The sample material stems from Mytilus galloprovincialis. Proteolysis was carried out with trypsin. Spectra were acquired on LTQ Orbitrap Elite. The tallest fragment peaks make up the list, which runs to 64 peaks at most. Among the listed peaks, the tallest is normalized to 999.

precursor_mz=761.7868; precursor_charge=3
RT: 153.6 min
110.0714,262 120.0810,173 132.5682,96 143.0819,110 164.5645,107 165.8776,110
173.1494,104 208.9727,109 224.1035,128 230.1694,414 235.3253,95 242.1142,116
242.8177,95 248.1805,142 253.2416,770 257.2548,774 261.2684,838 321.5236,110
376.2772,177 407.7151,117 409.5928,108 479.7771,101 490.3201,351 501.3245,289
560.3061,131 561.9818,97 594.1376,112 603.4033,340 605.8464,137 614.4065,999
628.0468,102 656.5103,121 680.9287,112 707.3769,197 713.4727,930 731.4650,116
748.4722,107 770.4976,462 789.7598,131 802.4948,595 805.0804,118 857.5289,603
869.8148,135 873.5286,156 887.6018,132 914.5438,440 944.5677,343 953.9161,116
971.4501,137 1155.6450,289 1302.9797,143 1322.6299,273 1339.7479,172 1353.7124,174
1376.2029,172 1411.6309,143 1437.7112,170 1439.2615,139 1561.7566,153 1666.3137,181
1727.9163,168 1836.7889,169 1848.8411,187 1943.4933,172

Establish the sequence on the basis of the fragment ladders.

Precursor (3+) at m/z 761.7868: neutral mass 2282.339 Da.

Stepping through the y ions from the C-terminus, beginning from water plus a proton (19.018):
y1 376.2772: +357.2594 = K(+229.16)
y2 490.3201: +114.0429 = N
y3 603.4033: +113.0832 = L/I
y4 731.4650: +128.0617 = Q
y5 802.4948: +71.0298 = A
y6 873.5286: +71.0338 = A
y7 944.5677: +71.0391 = A
Going from the last y ion to the whole peptide (MH+): 1338.78 = residues left unassigned

The b-ion series, read from the N-terminus, with a start of 1.007 (one proton):
b? 501.3245: +500.3172 = residues left unassigned
b? 614.4065: +113.0820 = L/I
b? 713.4727: +99.0662 = V
b? 770.4976: +57.0249 = G
b? 857.5289: +87.0313 = S
b? 914.5438: +57.0149 = G
b? 1155.6450: +241.1012 = residues left unassigned

Between the cleavages of b 1155.6450 and y 944.5677, by the precursor mass: 184.14 = a mass that would fit A + L/I

So far the sequence reads <gap 500.3172>LVGSG<gap 241.1012><gap 184.14>AAAQLNK(+229.16), with masses in place of the unread parts. Leu and Ile weigh the same, so both are written L.

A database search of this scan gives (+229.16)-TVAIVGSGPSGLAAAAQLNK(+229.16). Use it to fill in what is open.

(+229.16)-TVA weighs 500.316, for the gap of 500.3172.
PSG weighs 241.106, for the gap of 241.1012.
LA weighs 184.121, for the gap of 184.14.
Whole peptide: calculated 2282.336 Da, measured 2282.339.

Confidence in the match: very strong
Matched peaks:
224.1035: internal SGP-H2O
230.1694: tag ion
242.1142: internal SGP
376.2772: y1
490.3201: y2
501.3245: b3
603.4033: y3
614.4065: b4
713.4727: b5
731.4650: y4
770.4976: b6
802.4948: y5
857.5289: b7
873.5286: y6
914.5438: b8
944.5677: y7
1155.6450: b11